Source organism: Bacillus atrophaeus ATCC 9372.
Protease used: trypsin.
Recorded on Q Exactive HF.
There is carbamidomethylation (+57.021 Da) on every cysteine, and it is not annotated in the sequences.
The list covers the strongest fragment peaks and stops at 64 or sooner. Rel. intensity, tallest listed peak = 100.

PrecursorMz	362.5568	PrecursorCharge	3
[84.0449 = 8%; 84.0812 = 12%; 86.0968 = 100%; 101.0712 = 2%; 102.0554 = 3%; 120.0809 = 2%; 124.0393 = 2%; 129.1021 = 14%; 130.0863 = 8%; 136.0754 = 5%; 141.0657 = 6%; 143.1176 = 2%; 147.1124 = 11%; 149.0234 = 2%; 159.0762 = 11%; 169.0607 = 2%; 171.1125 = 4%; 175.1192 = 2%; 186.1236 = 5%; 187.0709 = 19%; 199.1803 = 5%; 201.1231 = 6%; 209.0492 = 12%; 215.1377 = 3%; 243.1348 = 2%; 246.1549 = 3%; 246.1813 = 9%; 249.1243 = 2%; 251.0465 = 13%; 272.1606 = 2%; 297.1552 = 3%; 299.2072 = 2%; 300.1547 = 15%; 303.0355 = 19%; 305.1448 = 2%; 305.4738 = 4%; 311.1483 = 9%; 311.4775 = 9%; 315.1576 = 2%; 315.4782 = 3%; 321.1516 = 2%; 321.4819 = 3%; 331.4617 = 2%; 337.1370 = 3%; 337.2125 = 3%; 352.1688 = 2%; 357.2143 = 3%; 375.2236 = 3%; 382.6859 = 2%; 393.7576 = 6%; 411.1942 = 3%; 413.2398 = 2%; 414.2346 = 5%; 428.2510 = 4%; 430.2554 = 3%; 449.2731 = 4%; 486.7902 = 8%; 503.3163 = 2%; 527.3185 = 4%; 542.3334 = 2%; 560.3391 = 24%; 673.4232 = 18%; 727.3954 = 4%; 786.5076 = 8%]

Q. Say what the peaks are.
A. {"147.1124": "y1+", "246.1813": "y2+", "375.2236": "y3+", "503.3163": "y4+", "560.3391": "y5+", "673.4232": "y6+", "337.2125": "y6++", "786.5076": "y7+", "393.7576": "y7++", "486.7902": "y9++", "171.1125": "b2+", "300.1547": "b3+", "413.2398": "b4+", "129.1021": "y1-H2O+", "130.0863": "y1-NH3+", "357.2143": "y3-H2O+", "542.3334": "y5-H2O+", "449.2731": "y8-H2O++", "143.1176": "a2+", "272.1606": "a3+", "159.0762": "internal GE-CO", "169.0607": "internal GE-H2O", "186.1236": "internal GK", "187.0709": "internal GE", "215.1377": "internal EL-CO", "243.1348": "internal EL", "299.2072": "internal LGK", "414.2346": "internal GKEV", "428.2510": "internal LGKE", "84.0449": "imm(E-H2O)", "84.0812": "imm(K-NH3)", "86.0968": "imm(L/I)", "102.0554": "imm(E)"}

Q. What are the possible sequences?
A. LGELLGKEVK
P(correct): 99%